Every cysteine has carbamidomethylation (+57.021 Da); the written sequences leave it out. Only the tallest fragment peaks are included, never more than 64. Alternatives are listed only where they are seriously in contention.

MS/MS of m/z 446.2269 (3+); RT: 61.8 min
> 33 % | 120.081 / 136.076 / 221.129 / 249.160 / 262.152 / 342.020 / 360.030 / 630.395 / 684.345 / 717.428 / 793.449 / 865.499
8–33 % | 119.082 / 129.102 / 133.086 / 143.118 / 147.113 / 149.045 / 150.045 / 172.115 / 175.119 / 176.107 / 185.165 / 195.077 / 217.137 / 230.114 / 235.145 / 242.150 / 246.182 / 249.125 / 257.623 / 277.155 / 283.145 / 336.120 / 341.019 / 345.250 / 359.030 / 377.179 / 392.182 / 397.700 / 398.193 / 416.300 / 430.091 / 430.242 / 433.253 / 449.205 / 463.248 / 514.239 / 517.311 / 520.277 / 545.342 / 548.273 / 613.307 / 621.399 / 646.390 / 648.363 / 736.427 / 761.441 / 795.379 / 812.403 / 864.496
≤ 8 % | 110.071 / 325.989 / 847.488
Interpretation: TFYLQAVHDSR
How sure: 99%
Formula: C60H89N17O18 | Monoisotopic mass: 1335.6571 Da | Precursor mass error: +1.3 ppm | Share of listed intensity explained: 33% | Backbone bonds with an ion: 9 of 10 | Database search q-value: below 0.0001 | Source protein: Conserved protein (Rv2134c, O06241) | Protein positions: 26-36 | Neutral mass: 1335.659 Da
Peak identities:
* 110.071 = immonium H
* 120.081 = immonium F
* 136.076 = immonium Y
* 175.119 = y1
* 221.129 = a2
* 249.125 = b2
* 257.623 = y4^2
* 262.152 = y2
* 377.179 = y3
* 397.700 = y7-H2O^2
* 398.193 = y7-NH3^2
* 463.248 = y8^2
* 514.239 = y4
* 613.307 = y5
* 684.345 = y6
* 795.379 = y7-NH3
* 812.403 = y7
Likely also present: VGDYLVVK (2+, m/z 446.76): y1 147.113, y2 246.182, y3 345.250, b5 548.273, y5 621.399, y6 736.427, y7 793.449

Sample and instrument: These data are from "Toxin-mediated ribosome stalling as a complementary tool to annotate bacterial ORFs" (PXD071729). Sample origin: Mycobacterium tuberculosis H37Rv. Proteins were subjected to digestion with trypsin. What were the spectra measured on? Orbitrap Eclipse.